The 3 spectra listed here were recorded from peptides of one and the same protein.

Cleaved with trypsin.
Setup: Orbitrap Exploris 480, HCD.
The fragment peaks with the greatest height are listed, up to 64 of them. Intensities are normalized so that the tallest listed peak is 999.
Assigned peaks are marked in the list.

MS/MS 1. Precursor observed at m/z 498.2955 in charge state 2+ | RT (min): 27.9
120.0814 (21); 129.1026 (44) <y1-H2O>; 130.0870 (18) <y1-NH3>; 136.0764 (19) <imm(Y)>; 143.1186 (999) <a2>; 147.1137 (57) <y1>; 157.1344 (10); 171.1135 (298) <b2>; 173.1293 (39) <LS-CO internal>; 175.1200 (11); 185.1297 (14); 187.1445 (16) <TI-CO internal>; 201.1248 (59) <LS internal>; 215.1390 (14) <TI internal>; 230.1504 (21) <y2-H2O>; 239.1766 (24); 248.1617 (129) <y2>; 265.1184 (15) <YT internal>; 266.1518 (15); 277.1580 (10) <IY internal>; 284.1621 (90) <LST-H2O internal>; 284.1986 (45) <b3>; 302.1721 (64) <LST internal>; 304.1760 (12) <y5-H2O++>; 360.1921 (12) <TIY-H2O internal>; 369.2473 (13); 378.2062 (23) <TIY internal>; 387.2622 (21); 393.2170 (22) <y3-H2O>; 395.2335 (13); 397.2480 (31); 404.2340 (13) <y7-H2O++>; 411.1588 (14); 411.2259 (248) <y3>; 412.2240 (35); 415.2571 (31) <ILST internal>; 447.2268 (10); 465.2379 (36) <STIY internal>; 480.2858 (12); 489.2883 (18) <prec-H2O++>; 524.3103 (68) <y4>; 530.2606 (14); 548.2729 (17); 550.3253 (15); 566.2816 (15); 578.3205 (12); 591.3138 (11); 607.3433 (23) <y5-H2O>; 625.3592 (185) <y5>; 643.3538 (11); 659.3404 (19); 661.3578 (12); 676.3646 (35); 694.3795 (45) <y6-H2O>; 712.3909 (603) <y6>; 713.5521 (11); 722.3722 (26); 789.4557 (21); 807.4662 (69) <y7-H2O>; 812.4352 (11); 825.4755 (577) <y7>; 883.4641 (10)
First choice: GILSTIYTK
Confidence in the match: 99%
Alternative assignments: none found

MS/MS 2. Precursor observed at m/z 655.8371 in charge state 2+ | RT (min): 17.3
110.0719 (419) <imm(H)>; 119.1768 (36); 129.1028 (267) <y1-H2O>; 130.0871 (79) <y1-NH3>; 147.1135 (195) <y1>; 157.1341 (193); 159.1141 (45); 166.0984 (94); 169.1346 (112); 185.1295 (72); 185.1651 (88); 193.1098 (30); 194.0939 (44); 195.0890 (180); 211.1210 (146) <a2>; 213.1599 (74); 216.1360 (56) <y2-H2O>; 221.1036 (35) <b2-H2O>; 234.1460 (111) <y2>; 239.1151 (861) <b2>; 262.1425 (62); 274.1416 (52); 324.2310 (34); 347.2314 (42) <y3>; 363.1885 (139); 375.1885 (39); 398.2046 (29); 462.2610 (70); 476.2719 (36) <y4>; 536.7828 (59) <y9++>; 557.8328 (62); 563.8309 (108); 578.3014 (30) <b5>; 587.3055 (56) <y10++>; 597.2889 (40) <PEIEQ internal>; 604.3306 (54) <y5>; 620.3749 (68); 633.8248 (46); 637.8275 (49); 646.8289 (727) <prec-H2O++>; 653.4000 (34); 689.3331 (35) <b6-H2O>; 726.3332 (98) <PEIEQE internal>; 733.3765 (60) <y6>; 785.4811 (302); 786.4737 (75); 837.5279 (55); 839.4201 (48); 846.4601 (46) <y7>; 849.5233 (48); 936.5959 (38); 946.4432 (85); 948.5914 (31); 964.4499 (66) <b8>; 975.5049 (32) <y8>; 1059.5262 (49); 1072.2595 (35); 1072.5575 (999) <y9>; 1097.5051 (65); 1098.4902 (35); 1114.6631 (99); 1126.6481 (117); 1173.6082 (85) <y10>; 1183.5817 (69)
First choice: HTPEIEQELSK
Confidence in the match: 99%
Alternative assignments: none found

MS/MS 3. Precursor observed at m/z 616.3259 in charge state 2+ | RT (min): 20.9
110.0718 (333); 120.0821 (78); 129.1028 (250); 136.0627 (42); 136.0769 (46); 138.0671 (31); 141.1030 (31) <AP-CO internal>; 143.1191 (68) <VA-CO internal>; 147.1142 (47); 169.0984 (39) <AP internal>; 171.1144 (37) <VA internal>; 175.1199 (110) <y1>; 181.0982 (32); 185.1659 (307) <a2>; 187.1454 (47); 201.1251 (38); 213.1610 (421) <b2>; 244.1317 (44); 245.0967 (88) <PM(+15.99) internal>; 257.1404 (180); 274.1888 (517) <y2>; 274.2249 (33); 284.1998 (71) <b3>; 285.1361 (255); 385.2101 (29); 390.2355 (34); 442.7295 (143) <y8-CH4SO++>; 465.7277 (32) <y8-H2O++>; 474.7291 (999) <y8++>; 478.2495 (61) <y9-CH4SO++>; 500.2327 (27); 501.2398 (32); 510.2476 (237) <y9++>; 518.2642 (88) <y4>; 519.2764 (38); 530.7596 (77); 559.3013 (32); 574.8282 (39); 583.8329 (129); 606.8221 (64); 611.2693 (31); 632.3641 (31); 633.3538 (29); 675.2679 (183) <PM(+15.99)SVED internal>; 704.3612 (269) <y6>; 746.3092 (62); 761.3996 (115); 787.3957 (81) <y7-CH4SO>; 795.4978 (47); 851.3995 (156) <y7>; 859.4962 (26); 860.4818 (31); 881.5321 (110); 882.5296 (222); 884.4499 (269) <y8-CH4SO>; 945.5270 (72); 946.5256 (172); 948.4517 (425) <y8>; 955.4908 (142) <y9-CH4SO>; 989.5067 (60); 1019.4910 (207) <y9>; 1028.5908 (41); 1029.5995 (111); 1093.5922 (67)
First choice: LVAPM(+15.99)SVEDVR
Confidence in the match: 99%
Alternative assignments: none found

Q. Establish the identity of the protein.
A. N-acetyl-gamma-glutamyl-phosphate reductase (argC, A0A4P6HQL1, Solidesulfovibrio carbinolicus).

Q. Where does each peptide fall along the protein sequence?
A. HTPEIEQELSK (215-225), GILSTIYTK (245-253), LVAPMSVEDVR (254-264).

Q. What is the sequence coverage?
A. Residue count: 31 covered of 350 total (9%).